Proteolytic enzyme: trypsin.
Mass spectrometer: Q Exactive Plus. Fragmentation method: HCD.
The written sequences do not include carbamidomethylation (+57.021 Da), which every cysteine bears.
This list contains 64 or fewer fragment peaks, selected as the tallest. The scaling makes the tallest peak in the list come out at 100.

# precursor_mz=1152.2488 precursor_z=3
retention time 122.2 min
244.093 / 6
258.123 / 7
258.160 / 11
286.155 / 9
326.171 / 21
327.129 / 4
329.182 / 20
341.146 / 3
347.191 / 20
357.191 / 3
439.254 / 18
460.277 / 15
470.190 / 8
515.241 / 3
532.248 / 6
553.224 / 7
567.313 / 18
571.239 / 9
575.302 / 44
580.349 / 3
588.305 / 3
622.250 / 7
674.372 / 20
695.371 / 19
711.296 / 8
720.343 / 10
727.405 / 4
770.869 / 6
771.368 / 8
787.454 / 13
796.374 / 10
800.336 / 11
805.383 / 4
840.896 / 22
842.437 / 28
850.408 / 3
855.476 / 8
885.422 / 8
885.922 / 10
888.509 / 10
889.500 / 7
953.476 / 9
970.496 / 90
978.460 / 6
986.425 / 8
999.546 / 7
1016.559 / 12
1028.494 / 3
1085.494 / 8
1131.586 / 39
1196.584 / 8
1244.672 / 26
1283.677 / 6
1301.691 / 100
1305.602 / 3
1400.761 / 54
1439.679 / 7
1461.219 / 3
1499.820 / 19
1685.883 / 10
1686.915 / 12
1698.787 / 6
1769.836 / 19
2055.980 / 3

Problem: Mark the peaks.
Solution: y(3) = 347.191; y(4) = 460.277; y(5) = 575.302; y(6) = 674.372; y(7) = 787.454; y(8) = 888.509; y(9) = 1016.559; y(10) = 1131.586; y(11) = 1244.672; y(12) = 1301.691; y(13) = 1400.761; y(14) = 1499.820; b(3) = 326.171; b(4) = 439.254; b(5) = 567.313; b(6) = 695.371; b(7) = 842.437; b(8) = 970.496; b(10) = 1196.584; b(12) = 1439.679; b(15) = 1698.787; b(16) = 1769.836; y(3)-18 = 329.182; y(12)-18 = 1283.677; b(8)-17 = 953.476; internal-EN = 244.093; internal-AW = 258.123; internal-WV-28 = 258.160; internal-WV = 286.155; internal-PEN = 341.146; internal-AWV = 357.191; internal-PENE = 470.190; internal-QQFQ = 532.248

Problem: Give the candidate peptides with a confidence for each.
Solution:
- DPLLQQFQPENETSAAWVVGIDQTLVDIEAK - 0.98

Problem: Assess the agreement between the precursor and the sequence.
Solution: m/z calculated: 1152.2507. Resulting error: -1.7 ppm.

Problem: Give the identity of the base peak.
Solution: m/z 1301.691 is assigned as y(12), that is, the last 12 residues (GIDQTLVDIEAK), charge 1+.

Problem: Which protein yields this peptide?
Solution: Guanosine-inosine kinase (gsk, P0AEW8), residues 19 to 49.